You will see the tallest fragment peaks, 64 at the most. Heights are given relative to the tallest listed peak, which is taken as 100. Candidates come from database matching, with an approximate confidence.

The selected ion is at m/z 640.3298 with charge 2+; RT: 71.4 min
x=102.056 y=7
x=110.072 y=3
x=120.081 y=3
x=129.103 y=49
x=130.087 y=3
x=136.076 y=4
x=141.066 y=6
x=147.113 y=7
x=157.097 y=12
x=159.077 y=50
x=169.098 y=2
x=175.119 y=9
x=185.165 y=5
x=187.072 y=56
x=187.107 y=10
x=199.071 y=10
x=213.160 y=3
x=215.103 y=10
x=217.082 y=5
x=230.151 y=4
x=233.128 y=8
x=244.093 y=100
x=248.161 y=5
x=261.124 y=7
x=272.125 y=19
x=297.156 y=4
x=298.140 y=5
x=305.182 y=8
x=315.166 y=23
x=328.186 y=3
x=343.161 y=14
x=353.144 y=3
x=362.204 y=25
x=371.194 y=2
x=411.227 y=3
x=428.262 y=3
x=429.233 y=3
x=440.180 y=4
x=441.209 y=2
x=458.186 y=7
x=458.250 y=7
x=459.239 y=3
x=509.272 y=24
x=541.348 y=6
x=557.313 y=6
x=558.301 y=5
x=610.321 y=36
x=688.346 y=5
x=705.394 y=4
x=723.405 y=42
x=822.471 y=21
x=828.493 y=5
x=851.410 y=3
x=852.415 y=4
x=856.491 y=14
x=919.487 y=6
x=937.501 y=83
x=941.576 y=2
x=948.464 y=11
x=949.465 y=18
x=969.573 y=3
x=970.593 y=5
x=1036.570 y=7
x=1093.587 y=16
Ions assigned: 120.081 (F immonium), 129.103 (y1-H2O), 130.087 (y1-NH3), 147.113 (y1), 157.097 (internal GV), 159.077 (a2), 185.165 (internal VL-CO), 187.072 (b2), 187.107 (internal VD-CO), 213.160 (internal VL), 215.103 (internal VD), 230.151 (y2-H2O), 244.093 (b3), 248.161 (y2), 272.125 (internal GVD), 305.182 (y3), 315.166 (a4), 328.186 (internal DVL), 343.161 (b4), 362.204 (y4), 371.194 (internal GVDV), 429.233 (internal DVLT), 440.180 (b5-H2O), 458.186 (b5), 509.272 (y5), 610.321 (y6), 705.394 (y7-H2O), 723.405 (y7), 822.471 (y8), 919.487 (y9-H2O), 937.501 (y9), 1036.570 (y10), 1093.587 (y11)
Candidate: DAGVDVLTFGGTK (confident, 99%)
Elemental formula: C56H90N14O20; Monoisotopic mass: 1278.6456 Da; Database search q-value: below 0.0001; Residues whose order the peaks leave open: D1-A2

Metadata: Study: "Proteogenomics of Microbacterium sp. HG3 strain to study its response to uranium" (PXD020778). This one is from Microbacterium sp. Sample details: strain: HG3. Enzymatic digestion was performed using trypsin. The spectra were recorded on Q Exactive HF.